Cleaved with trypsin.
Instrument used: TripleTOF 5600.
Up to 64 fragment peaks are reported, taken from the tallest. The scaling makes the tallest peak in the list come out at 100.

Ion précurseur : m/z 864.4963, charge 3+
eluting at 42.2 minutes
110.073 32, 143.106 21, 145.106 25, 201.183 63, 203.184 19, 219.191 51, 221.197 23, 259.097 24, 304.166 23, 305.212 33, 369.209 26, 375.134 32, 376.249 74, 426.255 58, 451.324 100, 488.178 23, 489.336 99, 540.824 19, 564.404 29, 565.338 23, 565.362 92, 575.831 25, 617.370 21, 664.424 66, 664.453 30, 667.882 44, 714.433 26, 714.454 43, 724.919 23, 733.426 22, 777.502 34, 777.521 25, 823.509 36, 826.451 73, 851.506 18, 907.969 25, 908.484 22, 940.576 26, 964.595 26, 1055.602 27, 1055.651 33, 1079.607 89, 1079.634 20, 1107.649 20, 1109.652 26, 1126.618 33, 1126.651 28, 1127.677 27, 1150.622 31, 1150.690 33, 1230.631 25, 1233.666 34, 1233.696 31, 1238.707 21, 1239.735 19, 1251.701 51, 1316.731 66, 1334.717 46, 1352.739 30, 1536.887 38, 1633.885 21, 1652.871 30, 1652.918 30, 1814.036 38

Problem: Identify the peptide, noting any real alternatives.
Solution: [iTRAQ8plex]-ALPAGHLDATTLADYLVNK[iTRAQ8plex] (99%)

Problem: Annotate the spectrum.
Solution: y1 at 451.324; b2 at 489.336; y2 at 565.362; b8 at 1079.607; b1 at 376.249; b14++ at 826.451; y3 at 664.424; b6++ at 426.255; b10 at 1251.701; b11-H2O at 1334.717; b11-H2O++ at 667.882; b5 at 714.454; b13 at 1536.887; a6 at 823.509; tag ion at 305.212; imm. H at 110.073; b10-H2O at 1233.696; b11 at 1352.739; y7 at 1126.651; y6 at 1055.602; b7 at 964.595; y5 at 940.576; b9++ at 575.831; y4 at 777.521; b15++ at 907.969; b12++ at 733.426; b14-H2O at 1633.885; y8 at 1239.735; b6 at 851.506

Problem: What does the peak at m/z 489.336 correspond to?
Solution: The ion observed at m/z 489.336 is b2. It represents the first 2 residues (AL), charge 1+.